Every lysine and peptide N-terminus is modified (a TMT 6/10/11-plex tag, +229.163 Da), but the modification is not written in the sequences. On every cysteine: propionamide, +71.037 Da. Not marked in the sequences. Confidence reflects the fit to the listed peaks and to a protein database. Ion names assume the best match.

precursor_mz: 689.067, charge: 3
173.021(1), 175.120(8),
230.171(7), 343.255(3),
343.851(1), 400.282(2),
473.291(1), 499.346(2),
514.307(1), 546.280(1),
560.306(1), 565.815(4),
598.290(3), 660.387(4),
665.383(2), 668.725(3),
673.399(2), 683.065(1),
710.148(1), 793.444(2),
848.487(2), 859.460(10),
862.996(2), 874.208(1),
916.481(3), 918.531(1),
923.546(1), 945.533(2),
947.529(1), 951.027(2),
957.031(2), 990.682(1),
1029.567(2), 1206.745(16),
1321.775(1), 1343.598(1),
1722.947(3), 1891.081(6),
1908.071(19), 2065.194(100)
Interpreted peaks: 2065.194 [precursor] | 1206.745 [y8] | 859.460 [b6] | 175.120 [y1] | 230.171 [whole tag] | 1891.081 [b13] | 1722.947 [y13] | 343.255 [b1] | 916.481 [b7] | 673.399 [b4] | 793.444 [y4-NH3] | 499.346 [b3] | 1029.567 [b8] | 400.282 [b2] | 683.065 [precursor-H2O+++] | 1321.775 [y9]
Possible sequences:
* LGVCAN(deam)GLLIYKDR, 99%
Elemental formula: C87[13C]8H159N21[15N]2O25S
Share of listed intensity explained: 73%
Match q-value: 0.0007
Protein: Band 4.1-like protein 2 (Epb41l2, O70318)
Position in protein: 414-427
Organism: Mus musculus
Stretches of unproven order: L9-D13

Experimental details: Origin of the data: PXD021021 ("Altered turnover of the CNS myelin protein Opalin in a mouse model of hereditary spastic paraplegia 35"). The sample was prepared from Mus musculus. Conditions of this sample: material: brain myelin; mixed conditions: wild type and FA2H knockout at 6, 13 and 17 months. The digest was prepared with trypsin. Mass spectrometer: LTQ Orbitrap Velos. Multiply charged fragments may be listed at their singly charged m/z, since the data were charge-deconvoluted.